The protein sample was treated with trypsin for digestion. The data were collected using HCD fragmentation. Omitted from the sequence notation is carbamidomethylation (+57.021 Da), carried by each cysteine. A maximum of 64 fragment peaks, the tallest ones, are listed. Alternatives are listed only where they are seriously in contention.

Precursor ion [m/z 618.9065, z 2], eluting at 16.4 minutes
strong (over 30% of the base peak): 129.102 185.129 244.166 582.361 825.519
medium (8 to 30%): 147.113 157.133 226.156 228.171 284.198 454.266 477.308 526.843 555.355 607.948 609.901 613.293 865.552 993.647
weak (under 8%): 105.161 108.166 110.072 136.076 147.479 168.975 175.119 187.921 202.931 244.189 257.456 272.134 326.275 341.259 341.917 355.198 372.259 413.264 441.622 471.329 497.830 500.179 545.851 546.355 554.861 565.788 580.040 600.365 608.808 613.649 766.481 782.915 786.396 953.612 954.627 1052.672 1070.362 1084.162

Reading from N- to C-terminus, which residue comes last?
Lysine (K).

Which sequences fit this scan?
ALVKPKEVKPK [0.99]

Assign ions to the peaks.
y(1)-H2O (129.10), y(1) (147.11), a(2) (157.13), b(2) (185.13), y(2)-H2O (226.16), int. VK (228.17), y(2) (244.17), b(3) (284.20), int. PKE (355.20), y(3) (372.26), y(7)(2+) (413.26), int. PKEV (454.27), y(4) (471.33), y(8)(2+) (477.31), y(9)(2+) (526.84), b(10)(2+) (545.85), b(10)(2+) 13C (546.36), y(5)-H2O (582.36), y(5) (600.37), p-H2O(2+) (609.90), b(7) (766.48), y(7) (825.52), b(8) (865.55), y(8) (953.61), b(9) (993.65), y(9) (1052.67)

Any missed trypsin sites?
Missed cleavage count: 1; located after K6.

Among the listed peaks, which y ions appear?
y1, y2, y3, y4, y5, y7, y8 and y9.